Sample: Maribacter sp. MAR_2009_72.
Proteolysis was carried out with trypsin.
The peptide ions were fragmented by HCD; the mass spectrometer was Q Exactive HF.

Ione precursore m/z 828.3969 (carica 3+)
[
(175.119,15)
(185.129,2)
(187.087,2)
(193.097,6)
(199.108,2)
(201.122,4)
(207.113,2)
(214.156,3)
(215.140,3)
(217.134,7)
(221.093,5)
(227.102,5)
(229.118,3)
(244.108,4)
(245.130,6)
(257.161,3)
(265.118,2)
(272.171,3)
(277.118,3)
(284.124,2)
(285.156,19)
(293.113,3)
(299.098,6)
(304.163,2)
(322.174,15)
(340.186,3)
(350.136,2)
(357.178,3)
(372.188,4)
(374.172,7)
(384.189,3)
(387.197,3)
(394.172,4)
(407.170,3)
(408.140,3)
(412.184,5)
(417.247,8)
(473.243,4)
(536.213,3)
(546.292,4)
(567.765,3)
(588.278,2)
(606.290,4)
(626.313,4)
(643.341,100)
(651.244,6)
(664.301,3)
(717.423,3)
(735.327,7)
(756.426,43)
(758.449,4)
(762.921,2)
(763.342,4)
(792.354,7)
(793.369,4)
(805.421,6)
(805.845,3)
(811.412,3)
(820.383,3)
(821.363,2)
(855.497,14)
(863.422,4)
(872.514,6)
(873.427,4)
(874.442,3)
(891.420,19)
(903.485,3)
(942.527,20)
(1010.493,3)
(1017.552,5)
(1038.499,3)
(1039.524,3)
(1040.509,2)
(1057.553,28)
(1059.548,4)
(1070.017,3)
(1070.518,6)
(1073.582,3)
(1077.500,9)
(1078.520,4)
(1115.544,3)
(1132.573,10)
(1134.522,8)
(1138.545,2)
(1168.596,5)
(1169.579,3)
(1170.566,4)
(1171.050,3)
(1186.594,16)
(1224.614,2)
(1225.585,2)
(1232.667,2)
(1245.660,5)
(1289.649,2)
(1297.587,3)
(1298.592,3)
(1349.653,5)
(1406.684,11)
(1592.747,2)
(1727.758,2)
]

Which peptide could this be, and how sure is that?
AGKDSFEGVWGYEDSVIPELER
Confidence: confident

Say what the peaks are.
643.341  y5+
756.426  y6+
1057.553  y9+
942.527  y8+
891.420  b9+
1186.594  y10+
322.174  y5++
175.119  y1+
855.497  y7+
1406.684  y12+
1077.500  b10+
1134.522  b11+
417.247  y3+
792.354  b8+
735.327  b7+
193.097  internal GY-CO
227.102  internal PE
1349.653  y11+
221.093  internal GY
1168.596  y10-H2O+
626.313  y5-NH3+
546.292  y4+
606.290  b6+
372.188  b4+
244.108  internal WG
863.422  a9+
293.113  internal YE
567.765  b11++
1298.592  b12+ isotope
1297.587  b12+
536.213  internal WGYE
805.845  b15-H2O++
1169.579  y10-NH3+
277.118  internal FE
257.161  b3+
407.170  internal WGY
340.186  internal IPE
408.140  internal YED
1592.747  y13+
265.118  internal YE-CO
304.163  y2+
588.278  b6-H2O+
1727.758  b16+
350.136  internal DSF
199.108  internal PE-CO

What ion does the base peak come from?
At m/z 643.341: y5+, corresponding to the last 5 residues (PELER), charge 1+.

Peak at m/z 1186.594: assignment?
The peak at m/z 1186.594 is assigned to y10+, which represents the last 10 residues (EDSVIPELER), charge 1+.

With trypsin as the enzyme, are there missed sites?
Uncut after K3; total 1.

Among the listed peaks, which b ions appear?
b3, b4, b6, b7, b8, b9, b10, b11, b12 and b16.